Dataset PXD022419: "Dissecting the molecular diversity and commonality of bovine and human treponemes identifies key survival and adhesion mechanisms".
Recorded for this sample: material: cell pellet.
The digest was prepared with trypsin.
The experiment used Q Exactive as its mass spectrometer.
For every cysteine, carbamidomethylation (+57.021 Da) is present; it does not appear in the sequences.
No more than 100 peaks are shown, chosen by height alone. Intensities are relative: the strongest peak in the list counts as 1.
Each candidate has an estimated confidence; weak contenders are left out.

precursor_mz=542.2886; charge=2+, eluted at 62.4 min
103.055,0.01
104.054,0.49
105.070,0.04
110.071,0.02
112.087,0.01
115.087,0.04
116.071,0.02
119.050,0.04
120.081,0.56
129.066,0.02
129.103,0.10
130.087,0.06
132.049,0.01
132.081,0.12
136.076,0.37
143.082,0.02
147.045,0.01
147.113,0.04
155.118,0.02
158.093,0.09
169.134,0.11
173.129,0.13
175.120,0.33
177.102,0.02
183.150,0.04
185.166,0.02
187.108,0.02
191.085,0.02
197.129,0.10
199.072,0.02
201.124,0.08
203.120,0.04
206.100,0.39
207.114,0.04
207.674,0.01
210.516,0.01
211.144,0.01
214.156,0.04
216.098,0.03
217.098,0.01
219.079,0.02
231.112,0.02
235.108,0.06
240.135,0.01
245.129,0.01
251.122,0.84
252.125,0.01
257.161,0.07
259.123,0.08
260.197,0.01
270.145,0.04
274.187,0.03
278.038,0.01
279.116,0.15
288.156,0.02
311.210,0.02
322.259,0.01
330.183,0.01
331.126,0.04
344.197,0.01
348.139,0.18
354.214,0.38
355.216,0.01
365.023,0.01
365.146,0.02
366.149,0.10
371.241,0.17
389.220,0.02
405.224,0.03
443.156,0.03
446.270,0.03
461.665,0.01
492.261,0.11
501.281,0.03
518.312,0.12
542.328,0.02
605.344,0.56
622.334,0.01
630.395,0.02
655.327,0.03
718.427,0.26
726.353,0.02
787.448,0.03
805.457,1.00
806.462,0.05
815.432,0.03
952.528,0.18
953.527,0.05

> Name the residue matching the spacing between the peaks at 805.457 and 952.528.
The interval measures 147.071 and matches phenylalanine (F), residue mass 147.068.

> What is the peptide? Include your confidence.
MFSISFPVR (confidence 0.99)

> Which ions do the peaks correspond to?
175.120 is y1; 274.187 is y2; 371.241 is y3; 518.312 is y4; 605.344 is y5; 718.427 is y6; 805.457 is y7; 952.528 is y8; 279.116 is b2; 366.149 is b3; 158.093 is y1-NH3; 257.161 is y2-NH3; 354.214 is y3-NH3; 501.281 is y4-NH3; 787.448 is y7-H2O; 348.139 is b3-H2O; 251.122 is a2; 169.134 is PV-CO internal; 173.129 is SI-CO internal; 197.129 is PV internal; 201.124 is SI internal; 207.114 is FS-CO internal; 217.098 is FS-H2O internal; 235.108 is FS internal; 245.129 is FP internal; 270.145 is SIS-H2O internal; 288.156 is SIS internal; 344.197 is FPV internal; 104.054 is immonium M; 112.087 is immonium R-NH3; 120.081 is immonium F; 252.125 is a2 13C; 355.216 is y3-NH3 13C; 806.462 is y7 13C; 953.527 is y8 13C

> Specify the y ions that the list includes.
y1, y2, y3, y4, y5, y6, y7 and y8.